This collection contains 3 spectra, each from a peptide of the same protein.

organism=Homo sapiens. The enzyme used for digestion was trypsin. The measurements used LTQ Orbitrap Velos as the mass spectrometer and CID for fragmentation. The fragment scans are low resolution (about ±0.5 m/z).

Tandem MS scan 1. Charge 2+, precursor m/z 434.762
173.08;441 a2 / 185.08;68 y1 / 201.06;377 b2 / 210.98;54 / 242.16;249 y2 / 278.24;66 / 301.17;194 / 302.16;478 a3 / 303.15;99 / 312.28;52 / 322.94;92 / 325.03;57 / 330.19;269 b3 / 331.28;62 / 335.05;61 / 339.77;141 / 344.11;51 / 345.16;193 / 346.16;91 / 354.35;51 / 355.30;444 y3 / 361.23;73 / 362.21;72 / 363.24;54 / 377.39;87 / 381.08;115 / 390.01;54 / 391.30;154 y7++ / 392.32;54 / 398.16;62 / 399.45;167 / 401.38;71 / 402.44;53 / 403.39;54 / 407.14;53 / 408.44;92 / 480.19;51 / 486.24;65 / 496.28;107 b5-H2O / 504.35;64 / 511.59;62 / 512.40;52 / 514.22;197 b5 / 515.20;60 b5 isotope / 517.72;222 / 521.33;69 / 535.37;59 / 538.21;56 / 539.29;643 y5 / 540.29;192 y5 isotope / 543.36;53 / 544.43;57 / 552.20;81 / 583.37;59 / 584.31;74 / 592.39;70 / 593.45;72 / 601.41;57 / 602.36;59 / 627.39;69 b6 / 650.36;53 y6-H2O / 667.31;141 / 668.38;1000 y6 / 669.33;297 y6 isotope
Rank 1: SLELAIGR[Label:13C(6)15N(4)] (confident)

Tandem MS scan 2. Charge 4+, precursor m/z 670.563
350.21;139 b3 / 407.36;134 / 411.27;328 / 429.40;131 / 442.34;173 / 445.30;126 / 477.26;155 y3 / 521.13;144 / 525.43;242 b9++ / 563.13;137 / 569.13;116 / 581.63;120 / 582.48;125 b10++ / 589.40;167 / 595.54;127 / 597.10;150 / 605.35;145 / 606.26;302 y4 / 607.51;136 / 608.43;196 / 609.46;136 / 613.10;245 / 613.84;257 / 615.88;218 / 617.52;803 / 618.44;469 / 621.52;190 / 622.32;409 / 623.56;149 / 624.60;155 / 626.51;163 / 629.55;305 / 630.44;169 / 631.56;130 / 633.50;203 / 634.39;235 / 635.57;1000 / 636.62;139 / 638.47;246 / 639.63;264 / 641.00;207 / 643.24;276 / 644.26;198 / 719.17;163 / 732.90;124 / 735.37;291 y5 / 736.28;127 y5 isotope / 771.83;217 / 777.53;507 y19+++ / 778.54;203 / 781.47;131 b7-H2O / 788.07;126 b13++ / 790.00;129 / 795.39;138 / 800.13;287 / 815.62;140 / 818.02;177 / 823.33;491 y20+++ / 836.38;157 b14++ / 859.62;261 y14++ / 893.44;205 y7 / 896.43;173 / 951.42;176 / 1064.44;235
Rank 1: LVHPTDK[Label:13C(6)15N(2)]YSNK[Label:13C(6)15N(2)]DC[Carbamidomethyl]PDSAEEYER[Label:13C(6)15N(4)] (confident)

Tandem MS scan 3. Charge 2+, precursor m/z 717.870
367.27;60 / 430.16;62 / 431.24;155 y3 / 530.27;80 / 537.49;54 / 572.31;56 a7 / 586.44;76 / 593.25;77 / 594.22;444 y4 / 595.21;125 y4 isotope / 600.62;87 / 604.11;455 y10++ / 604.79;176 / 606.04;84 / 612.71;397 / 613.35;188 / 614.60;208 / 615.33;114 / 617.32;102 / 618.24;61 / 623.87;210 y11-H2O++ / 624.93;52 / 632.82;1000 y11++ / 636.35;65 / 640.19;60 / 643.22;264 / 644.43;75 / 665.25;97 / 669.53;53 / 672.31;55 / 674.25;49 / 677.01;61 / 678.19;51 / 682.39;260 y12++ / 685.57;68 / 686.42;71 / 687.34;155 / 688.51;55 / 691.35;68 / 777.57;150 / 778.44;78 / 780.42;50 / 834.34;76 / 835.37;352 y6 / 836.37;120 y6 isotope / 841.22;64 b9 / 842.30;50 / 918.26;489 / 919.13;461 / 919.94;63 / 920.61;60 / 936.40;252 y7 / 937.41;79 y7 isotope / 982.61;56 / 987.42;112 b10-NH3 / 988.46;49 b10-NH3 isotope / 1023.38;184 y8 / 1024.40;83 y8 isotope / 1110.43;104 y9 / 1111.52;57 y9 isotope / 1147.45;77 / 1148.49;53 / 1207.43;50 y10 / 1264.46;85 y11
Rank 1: AVGPSSTQLYM[Oxidation]VR[Label:13C(6)15N(4)] (confident)

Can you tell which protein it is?
Cytoplasmic FMR1-interacting protein 1 (CYFIP1, Q7L576).

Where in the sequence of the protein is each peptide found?
LVHPTDKYSNKDCPDSAEEYER (416-437), AVGPSSTQLYMVR (551-563), SLELAIGR (779-786).

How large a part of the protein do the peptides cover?
They cover 43 of 1253 residues (3%).